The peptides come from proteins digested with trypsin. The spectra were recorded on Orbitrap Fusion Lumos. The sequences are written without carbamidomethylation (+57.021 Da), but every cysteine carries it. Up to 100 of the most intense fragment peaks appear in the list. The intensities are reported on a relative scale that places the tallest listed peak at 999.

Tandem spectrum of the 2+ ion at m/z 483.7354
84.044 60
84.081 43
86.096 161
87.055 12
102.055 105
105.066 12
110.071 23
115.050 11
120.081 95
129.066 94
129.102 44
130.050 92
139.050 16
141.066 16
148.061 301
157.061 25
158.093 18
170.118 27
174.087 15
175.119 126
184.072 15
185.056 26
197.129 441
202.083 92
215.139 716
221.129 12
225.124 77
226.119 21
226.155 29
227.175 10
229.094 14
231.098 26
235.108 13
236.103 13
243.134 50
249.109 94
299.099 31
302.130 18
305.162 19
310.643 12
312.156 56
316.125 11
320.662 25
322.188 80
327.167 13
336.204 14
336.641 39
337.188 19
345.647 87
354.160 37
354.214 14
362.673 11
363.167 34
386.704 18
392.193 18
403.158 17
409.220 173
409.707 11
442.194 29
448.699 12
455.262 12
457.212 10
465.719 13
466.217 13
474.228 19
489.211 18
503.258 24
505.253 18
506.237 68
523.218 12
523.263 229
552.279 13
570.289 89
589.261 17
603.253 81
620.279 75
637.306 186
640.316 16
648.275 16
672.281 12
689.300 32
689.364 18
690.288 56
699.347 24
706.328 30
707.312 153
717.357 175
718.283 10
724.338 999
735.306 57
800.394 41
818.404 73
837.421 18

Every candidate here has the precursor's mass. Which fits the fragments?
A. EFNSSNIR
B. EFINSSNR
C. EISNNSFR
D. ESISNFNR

(C)
Matched b and y ion counts: 2 for A, 2 for B, 9 for C and 3 for D.

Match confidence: 99%
Fragment ions: [(84.044, "imm E-H2O"), (86.096, "imm L/I"), (87.055, "imm N"), (102.055, "a1"), (120.081, "imm F"), (158.093, "y1-NH3"), (174.087, "int SN-CO"), (175.119, "y1"), (184.072, "int SN-H2O"), (202.083, "int SN"), (215.139, "a2"), (225.124, "b2-H2O"), (229.094, "int NN"), (235.108, "int SF"), (243.134, "b2"), (305.162, "y2-NH3"), (310.643, "y5-NH3^2"), (312.156, "b3-H2O"), (316.125, "int SNN"), (322.188, "y2"), (354.160, "y6-NH3^2"), (362.673, "y6^2"), (392.193, "y3-NH3"), (403.158, "int SNNS"), (409.220, "y3"), (505.253, "y4-H2O"), (506.237, "y4-NH3"), (523.263, "y4"), (620.279, "y5-NH3"), (637.306, "y5"), (706.328, "y6-H2O"), (707.312, "y6-NH3"), (724.338, "y6"), (837.421, "y7")]
Probably co-isolated: KPQTDFTE (2+), giving y1 148.061, b2 226.155, y2 249.109, b3 354.214, b4 455.262, b5 570.289, b6 717.357, b7 818.404